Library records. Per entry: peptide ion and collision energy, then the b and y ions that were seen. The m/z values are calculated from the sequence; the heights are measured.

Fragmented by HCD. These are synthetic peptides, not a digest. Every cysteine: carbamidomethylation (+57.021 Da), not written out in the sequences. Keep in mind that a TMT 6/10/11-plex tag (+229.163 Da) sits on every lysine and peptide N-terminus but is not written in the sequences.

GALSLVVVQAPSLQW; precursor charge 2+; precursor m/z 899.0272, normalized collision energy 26
- peak 205.0972 / 3.0 = y1
- peak 333.1557 / 26.0 = y2
- peak 446.2398 / 3.0 = y3
- peak 471.3128 / 3.0 = b3
- peak 558.3448 / 3.0 = b4
- peak 630.3246 / 100.0 = y5
- peak 671.4290 / 13.0 = b5
- peak 701.3617 / 36.0 = y6
- peak 770.4974 / 42.0 = b6
- peak 829.4203 / 9.0 = y7
- peak 869.5658 / 63.0 = b7
- peak 928.4887 / 6.0 = y8
- peak 968.6342 / 57.0 = b8
- peak 1027.5571 / 3.0 = y9
- peak 1096.6927 / 54.0 = b9
- peak 1167.7299 / 93.0 = b10
- peak 1351.8147 / 3.0 = b12
- peak 1464.8987 / 4.0 = b13

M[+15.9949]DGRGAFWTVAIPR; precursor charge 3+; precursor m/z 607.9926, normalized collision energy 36
- peak 175.1190 / 33.0 = y1
- peak 272.1717 / 27.0 = y2
- peak 353.1812 / 2.0 = b4(2+)
- peak 377.2056 / 1.0 = b1
- peak 385.2558 / 7.0 = y3
- peak 456.2929 / 25.0 = y4
- peak 490.7447 / 2.0 = b7(2+)
- peak 492.2325 / 10.0 = b2
- peak 555.3613 / 24.0 = y5
- peak 583.7844 / 2.0 = b8(2+)
- peak 634.3082 / 8.0 = b9(2+)
- peak 637.3618 / 2.0 = y11(2+)
- peak 656.4090 / 39.0 = y6
- peak 665.8726 / 100.0 = y12(2+)
- peak 683.8424 / 10.0 = b10(2+)
- peak 719.3610 / 14.0 = b11(2+)
- peak 723.3860 / 20.0 = y13(2+)
- peak 775.9030 / 3.0 = b12(2+)
- peak 842.4883 / 23.0 = y7
- peak 989.5567 / 9.0 = y8
- peak 1060.5939 / 8.0 = y9
- peak 1117.6152 / 14.0 = y10

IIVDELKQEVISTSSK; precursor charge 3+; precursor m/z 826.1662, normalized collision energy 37
- peak 343.2543 / 75.0 = b1
- peak 376.2757 / 25.0 = y1
- peak 456.3383 / 43.8 = b2
- peak 463.3078 / 18.8 = y2
- peak 550.3398 / 25.0 = y3
- peak 555.4067 / 18.8 = b3
- peak 635.4128 / 31.2 = b7(2+)
- peak 651.3875 / 25.0 = y4
- peak 670.4337 / 56.2 = b4
- peak 699.4421 / 25.0 = b8(2+)
- peak 738.4195 / 75.0 = y5
- peak 763.9633 / 100.0 = b9(2+)
- peak 782.9692 / 18.8 = y10(2+)
- peak 799.4763 / 37.5 = b5
- peak 813.4976 / 68.8 = b10(2+)
- peak 839.5112 / 18.8 = y11(2+)
- peak 851.5035 / 56.2 = y6
- peak 870.0396 / 37.5 = b11(2+)
- peak 904.0325 / 50.0 = y12(2+)
- peak 912.5604 / 12.5 = b6
- peak 913.5556 / 18.8 = b12(2+)
- peak 950.5720 / 31.2 = y7
- peak 961.5460 / 25.0 = y13(2+)
- peak 1011.0801 / 31.2 = y14(2+)
- peak 1067.6222 / 56.2 = y15(2+)
- peak 1079.6146 / 18.8 = y8
- peak 1207.6731 / 18.8 = y9